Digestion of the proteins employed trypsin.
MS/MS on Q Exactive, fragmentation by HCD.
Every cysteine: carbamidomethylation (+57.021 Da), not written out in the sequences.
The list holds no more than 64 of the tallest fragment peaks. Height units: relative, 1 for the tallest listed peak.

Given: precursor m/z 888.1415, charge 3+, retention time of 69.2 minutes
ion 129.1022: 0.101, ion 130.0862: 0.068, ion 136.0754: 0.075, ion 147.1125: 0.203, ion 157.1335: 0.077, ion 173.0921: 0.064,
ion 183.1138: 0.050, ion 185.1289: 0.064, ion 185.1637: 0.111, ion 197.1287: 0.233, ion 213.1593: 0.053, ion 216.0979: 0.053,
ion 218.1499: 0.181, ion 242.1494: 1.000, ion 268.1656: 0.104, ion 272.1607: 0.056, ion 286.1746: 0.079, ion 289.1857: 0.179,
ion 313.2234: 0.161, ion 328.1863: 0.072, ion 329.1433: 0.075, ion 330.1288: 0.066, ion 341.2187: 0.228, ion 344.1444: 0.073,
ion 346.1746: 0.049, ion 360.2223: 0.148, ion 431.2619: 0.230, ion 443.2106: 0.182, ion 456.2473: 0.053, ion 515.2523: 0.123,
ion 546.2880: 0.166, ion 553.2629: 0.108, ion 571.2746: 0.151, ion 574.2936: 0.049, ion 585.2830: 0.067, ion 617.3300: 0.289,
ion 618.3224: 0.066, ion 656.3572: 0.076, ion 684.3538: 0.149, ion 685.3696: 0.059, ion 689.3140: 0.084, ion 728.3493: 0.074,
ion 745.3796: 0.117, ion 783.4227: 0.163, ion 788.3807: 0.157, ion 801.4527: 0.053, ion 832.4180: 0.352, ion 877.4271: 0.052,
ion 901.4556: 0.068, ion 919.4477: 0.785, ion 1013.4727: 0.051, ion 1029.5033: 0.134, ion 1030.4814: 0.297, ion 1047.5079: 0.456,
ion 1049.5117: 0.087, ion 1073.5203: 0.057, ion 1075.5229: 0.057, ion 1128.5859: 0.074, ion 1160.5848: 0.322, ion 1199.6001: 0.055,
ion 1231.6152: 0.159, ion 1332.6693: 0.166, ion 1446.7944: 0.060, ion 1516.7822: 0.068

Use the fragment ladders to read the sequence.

The neutral mass of the precursor (m/z 888.1415, 3+) is 2661.403 Da.

y series, C-terminal residue first, counted from water plus a proton (19.018):
y1 147.1125: +128.0947 = K
y2 218.1499: +71.0374 = A
y3 289.1857: +71.0358 = A
y4 360.2223: +71.0366 = A
y5 431.2619: +71.0396 = A
y6 546.2880: +115.0261 = D
y7 617.3300: +71.0420 = A
y8 745.3796: +128.0496 = Q
y9 832.4180: +87.0384 = S
y10 919.4477: +87.0297 = S
y11 1047.5079: +128.0602 = Q
y12 1160.5848: +113.0769 = L/I
y13 1231.6152: +71.0304 = A
y14 1332.6693: +101.0541 = T
y16 1516.7822: +184.1129 = a gap that fits A + L/I (order open)
Beyond the last y ion, up to the whole peptide (MH+): 1145.63 = a stretch of undetermined residues

b ions read from the N-terminal end; the starting point is a proton (1.007):
b(n) 242.1494: +241.1421 = a gap that fits L/I + Q (order open)
b(n) 341.2187: +99.0693 = V
b(n) 456.2473: +115.0286 = D
b(n) 571.2746: +115.0273 = D
b(n) 684.3538: +113.0792 = L/I
b(n) 783.4227: +99.0689 = V

The complement of y 1516.7822 lies 363.21 from b 783.4227: a stretch of undetermined residues

These singly charged ions give only part of the sequence: {241.1421}VDDLV{363.21}{184.1129}TALQSSQADAAAAK. L is written for L/I.

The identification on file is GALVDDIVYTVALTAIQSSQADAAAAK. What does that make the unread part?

241.1421: GAL, 241.143 by calculation
363.21: YTV, 363.179 by calculation
184.1129: AL, 184.121 by calculation
Peptide mass: 2661.386 Da (calculated).

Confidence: 0.95
Peak identities: 129.1022 is y1-H2O | 130.0862 is y1-NH3 | 136.0754 is imm. Y | 147.1125 is y1 | 157.1335 is internal AL-CO | 173.0921 is internal TA | 185.1289 is internal AL | 185.1637 is internal LV-CO | 213.1593 is internal LV | 216.0979 is internal QS | 218.1499 is y2 | 242.1494 is b3 | 268.1656 is internal ALT-H2O | 272.1607 is y3-NH3 | 286.1746 is internal ALT | 289.1857 is y3 | 313.2234 is a4 | 328.1863 is internal LVD | 329.1433 is internal ADAA | 330.1288 is internal VDD | 341.2187 is b4 | 344.1444 is internal DDI | 360.2223 is y4 | 431.2619 is y5 | 443.2106 is internal LVDD | 456.2473 is b5 | 515.2523 is y11-H2O^2 | 546.2880 is y6 | 553.2629 is b6-H2O | 571.2746 is b6 | 617.3300 is y7 | 656.3572 is a7 | 684.3538 is b7 | 728.3493 is y8-NH3 | 745.3796 is y8 | 783.4227 is b8 | 832.4180 is y9 | 919.4477 is y10 | 1029.5033 is y11-H2O | 1030.4814 is y11-NH3 | 1047.5079 is y11 | 1128.5859 is b11-H2O | 1160.5848 is y12 | 1231.6152 is y13 | 1332.6693 is y14 | 1516.7822 is y16